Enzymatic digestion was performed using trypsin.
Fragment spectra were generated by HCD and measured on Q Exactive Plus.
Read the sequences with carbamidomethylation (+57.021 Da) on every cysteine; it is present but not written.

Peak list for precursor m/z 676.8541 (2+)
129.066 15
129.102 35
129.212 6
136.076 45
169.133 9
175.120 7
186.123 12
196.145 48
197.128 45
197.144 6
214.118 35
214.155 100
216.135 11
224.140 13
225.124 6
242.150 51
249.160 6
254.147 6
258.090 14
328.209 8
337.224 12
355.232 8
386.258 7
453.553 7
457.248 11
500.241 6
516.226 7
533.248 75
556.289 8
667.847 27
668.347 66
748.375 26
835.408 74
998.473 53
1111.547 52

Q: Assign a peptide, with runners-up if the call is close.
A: QILYSSKPCTR
Assignment confidence: firm

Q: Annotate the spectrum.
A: 175.120 is y1, 533.248 is y4, 748.375 is y6, 835.408 is y7, 998.473 is y8, 1111.547 is y9, 556.289 is y9^2+, 242.150 is b2, 355.232 is b3, 516.226 is y4-17, 224.140 is b2-18, 225.124 is b2-17, 337.224 is b3-18, 214.155 is a2, 667.847 is p-18^2+, 668.347 is p-17^2+, 216.135 is int. SK, 258.090 is int. PC, 136.076 is Y immonium

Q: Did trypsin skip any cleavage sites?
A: No, none.

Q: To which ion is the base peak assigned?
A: m/z 214.155 = a2; the first 2 residues (QI), charge 1+, minus CO.